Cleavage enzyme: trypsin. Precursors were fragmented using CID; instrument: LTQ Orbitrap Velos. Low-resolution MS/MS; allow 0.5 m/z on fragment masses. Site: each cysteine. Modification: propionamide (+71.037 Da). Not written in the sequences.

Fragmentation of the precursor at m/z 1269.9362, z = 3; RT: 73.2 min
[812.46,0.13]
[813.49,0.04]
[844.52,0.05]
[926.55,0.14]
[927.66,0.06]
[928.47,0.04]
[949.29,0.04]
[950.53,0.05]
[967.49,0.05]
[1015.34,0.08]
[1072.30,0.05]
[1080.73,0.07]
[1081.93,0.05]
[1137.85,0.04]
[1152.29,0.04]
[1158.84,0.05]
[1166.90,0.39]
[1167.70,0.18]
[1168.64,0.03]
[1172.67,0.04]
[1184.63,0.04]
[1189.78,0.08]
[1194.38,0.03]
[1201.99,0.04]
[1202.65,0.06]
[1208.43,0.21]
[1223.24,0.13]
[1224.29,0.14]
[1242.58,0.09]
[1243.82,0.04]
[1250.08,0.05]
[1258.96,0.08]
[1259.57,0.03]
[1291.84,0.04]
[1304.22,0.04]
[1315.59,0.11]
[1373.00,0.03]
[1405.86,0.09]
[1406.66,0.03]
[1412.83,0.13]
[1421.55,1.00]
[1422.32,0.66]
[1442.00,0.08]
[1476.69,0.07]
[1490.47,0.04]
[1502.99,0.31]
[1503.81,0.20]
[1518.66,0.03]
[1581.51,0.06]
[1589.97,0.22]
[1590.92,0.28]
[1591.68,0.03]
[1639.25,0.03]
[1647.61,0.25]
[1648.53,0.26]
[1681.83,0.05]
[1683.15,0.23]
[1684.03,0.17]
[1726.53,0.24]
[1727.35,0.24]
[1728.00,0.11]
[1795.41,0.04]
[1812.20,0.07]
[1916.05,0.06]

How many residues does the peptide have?
It contains 35 residues.

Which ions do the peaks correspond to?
{"y(8)+": 812.46, "y(9)+": 926.55, "y(12)+": 1242.58, "y(13)+": 1405.86, "y(14)+": 1518.66, "y(15)+": 1681.83, "y(19)++": 1080.73, "y(21)++": 1166.90, "y(22)++": 1223.24, "y(23)++": 1258.96, "y(24)++": 1315.59, "y(26)++": 1421.55, "y(27)++": 1502.99, "y(28)++": 1589.97, "y(29)++": 1647.61, "y(30)++": 1683.15, "y(31)++": 1726.53, "b(9)+": 967.49, "b(14)+": 1476.69, "y(8)+ M+1": 813.49, "y(9)+ M+1": 927.66, "y(13)+ M+1": 1406.66}

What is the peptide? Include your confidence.
SVGLSADCYPDIAIGDMPHLYIYNSDNPPEGTIAK, confident, 99%

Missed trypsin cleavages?
No missed cleavages.

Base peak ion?
For m/z 1421.55, the assignment is y(26)++: the last 26 residues (PDIAIGDMPHLYIYNSDNPPEGTIAK), charge 2+.

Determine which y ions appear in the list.
y8, y9, y12, y13, y14, y15, y19, y21, y22, y23, y24, y26, y27, y28, y29, y30 and y31.